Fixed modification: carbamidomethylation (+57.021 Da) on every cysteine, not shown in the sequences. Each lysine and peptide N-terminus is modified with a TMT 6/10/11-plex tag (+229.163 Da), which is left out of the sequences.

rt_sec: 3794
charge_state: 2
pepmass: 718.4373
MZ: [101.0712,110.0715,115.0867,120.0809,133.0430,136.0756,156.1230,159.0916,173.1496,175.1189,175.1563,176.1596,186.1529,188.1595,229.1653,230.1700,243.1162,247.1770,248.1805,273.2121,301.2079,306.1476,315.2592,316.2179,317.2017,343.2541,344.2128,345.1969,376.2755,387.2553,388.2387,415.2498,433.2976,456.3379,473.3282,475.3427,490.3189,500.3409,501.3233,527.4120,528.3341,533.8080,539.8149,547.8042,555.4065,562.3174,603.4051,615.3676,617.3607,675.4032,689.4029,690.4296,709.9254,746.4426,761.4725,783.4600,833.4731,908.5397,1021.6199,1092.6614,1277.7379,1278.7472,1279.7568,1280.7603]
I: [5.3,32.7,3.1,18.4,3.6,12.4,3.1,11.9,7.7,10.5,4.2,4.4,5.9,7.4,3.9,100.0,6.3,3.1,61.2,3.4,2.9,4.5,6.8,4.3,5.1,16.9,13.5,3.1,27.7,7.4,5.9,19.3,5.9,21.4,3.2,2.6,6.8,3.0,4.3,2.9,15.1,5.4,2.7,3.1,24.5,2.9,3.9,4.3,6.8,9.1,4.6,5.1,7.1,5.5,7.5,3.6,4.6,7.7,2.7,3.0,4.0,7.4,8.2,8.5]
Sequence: NALFASLNK
Confidence: 0.99
Formula: C60[13C]8H112N14[15N]2O17
Calculated monoisotopic mass: 1434.8600 Da
Mass error: +0.0 ppm
Intensity explained: 44%
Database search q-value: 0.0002
From protein: Adenylyl cyclase-associated protein (CAP1, I3K7S3)
Protein's organism: Oreochromis niloticus
Measured neutral mass: 1434.860 Da
Order taken from the database: none
Peak assignments: 230.17: cleaved tag; 376.28: y1; 415.25: b2; 120.08: imm F; 528.33: b3; 344.21: b1; 675.40: b4; 908.54: y6; 761.47: y5; 387.26: a2; 709.93: prec-NH3^2; 490.32: y2; 746.44: b5; 690.43: y4; 833.47: b6; 306.15: internal-FAS; 316.22: a1; 603.41: y3; 1092.66: y8; 500.34: a3; 1021.62: y7

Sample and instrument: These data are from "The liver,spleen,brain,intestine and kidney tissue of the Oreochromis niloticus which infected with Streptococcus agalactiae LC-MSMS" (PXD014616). This sample is of Oreochromis niloticus niloticus origin. Recorded for this sample: fraction: 10. Enzyme used for proteolysis: trypsin. These are HCD spectra acquired on Q Exactive.